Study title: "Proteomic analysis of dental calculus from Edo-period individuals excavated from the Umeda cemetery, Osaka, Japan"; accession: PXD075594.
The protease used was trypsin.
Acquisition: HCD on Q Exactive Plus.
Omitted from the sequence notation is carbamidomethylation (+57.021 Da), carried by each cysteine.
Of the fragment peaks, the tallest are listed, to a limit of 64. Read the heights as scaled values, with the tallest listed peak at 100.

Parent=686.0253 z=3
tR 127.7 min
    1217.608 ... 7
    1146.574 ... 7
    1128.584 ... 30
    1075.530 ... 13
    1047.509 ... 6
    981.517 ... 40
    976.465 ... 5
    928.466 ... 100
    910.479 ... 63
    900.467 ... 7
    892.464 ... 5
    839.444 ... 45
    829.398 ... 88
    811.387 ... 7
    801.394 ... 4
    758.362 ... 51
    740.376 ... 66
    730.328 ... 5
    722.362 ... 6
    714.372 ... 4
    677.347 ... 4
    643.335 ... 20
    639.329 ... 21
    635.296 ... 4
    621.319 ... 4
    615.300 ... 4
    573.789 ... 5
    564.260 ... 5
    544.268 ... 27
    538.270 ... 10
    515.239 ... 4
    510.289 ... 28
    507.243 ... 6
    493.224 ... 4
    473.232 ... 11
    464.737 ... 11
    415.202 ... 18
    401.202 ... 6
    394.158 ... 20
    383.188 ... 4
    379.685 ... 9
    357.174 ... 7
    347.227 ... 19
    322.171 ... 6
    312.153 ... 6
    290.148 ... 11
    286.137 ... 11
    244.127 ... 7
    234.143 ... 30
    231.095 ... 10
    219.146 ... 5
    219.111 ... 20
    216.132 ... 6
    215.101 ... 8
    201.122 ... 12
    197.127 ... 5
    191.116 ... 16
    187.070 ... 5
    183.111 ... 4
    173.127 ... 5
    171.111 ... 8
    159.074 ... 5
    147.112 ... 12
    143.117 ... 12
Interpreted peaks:
* 928.466 = b10
* 829.398 = b9
* 740.376 = y6
* 910.479 = y8
* 758.362 = b8
* 839.444 = y7
* 981.517 = y9
* 234.143 = y2
* 1128.584 = y10
* 510.289 = y4
* 544.268 = b6
* 639.329 = y5
* 219.111 = internal FA
* 643.335 = b7
* 394.158 = internal TEY
* 347.227 = y3
* 415.202 = b9(2+)
* 191.116 = internal FA-CO
* 1075.530 = b11
* 147.112 = y1
* 143.117 = internal AV-CO
* 201.122 = internal VT
* 464.737 = b10(2+)
* 286.137 = internal AVD
* 290.148 = internal FAA
* 473.232 = b5
* 231.095 = internal TE
* 538.270 = b11(2+)
* 379.685 = b8(2+)
* 171.111 = internal AV
* 215.101 = internal VD
* 811.387 = b9-H2O
* 900.467 = a10
* 1217.608 = b13
* 357.174 = internal AAVD
* 244.127 = b2
* 1146.574 = b12
* 401.202 = internal AVTE
* 507.243 = internal TEYL
* 322.171 = b7(2+)
* 722.362 = y6-H2O
* 216.132 = a2
* 573.789 = b12(2+)
* 892.464 = y8-H2O
* 159.074 = internal SA
* 173.127 = internal VT-CO
* 187.070 = internal DA
* 493.224 = internal VTEY
* 621.319 = y5-H2O
* 183.111 = internal VT-H2O
Plausible peptides:
  KDSAAAVDAVFAAVTEYLSK (0.99)
Mods: none
Chemical formula: C92H146N22O31
Precursor mass error: +0.8 ppm
Bond coverage: 16 of 19
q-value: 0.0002
Precursor neutral mass: 2055.054 Da
Stretches of unproven order: K1-D2, S3-A5